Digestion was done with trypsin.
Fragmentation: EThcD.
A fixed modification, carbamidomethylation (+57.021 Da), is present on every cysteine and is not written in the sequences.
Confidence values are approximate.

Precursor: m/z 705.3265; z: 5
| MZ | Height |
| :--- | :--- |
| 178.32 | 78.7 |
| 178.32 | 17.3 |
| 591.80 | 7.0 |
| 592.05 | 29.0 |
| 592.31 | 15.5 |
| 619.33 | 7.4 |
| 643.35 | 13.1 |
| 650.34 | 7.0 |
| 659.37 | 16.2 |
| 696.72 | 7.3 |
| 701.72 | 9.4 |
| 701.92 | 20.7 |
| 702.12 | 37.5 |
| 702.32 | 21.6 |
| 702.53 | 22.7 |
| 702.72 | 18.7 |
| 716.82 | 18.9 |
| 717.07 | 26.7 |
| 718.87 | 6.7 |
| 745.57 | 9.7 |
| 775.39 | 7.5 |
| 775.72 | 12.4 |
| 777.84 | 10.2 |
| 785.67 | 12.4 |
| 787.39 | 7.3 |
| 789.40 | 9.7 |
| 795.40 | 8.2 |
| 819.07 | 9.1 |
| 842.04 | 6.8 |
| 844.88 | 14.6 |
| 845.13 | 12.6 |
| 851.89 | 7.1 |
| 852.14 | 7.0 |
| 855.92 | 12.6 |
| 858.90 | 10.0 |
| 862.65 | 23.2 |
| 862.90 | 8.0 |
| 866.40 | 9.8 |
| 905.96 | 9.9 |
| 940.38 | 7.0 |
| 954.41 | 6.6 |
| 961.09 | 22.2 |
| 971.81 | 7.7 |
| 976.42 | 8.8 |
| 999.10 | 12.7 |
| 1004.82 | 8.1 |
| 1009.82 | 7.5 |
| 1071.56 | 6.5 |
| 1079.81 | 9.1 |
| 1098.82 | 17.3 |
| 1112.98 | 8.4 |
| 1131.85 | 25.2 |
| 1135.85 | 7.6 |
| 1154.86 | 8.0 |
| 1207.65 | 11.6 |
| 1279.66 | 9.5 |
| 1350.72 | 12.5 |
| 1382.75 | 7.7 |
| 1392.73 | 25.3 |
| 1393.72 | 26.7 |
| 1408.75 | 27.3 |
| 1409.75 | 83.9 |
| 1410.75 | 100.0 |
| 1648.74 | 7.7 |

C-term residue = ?
Lysine [K].

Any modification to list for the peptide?
Reportable modification: yes; oxidation on M3.

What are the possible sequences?
#1 TSM(ox)CNALEEMGQTVEVHHHEVATAGQNEIGVK, probability 85%
#2 TSMCNALEEM(ox)GQTVEVHHHEVATAGQNEIGVK, probability 10%

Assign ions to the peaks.
643.35 → z6
650.34 → z13++
659.37 → y6
701.72 → precursor-H2O^5
701.92 → precursor-NH3^5
702.12 → precursor-NH3^5 isotope
702.32 → precursor-NH3^5 2nd isotope
702.53 → precursor-NH3^5 3rd isotope
718.87 → z14++
775.39 → z22+++
775.72 → z22+++ isotope
787.39 → z15++
795.40 → y15++
819.07 → z23+++
842.04 → c22+++
855.92 → z16++
940.38 → c8
961.09 → c26+++
971.81 → y27+++
999.10 → c27+++
1009.82 → y28+++
1071.56 → z11
1079.81 → c29+++
1098.82 → c30+++
1112.98 → c19++
1131.85 → c31+++
1135.85 → z31+++

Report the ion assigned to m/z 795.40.
What appears at m/z 795.40 is y15++, namely the last 15 residues (HHEVATAGQNEIGVK), charge 2+.

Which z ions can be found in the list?
z6, z11, z13, z14, z15, z16, z22, z23 and z31.

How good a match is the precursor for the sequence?
The calculated m/z is 705.3267, so the error is -0.4 ppm.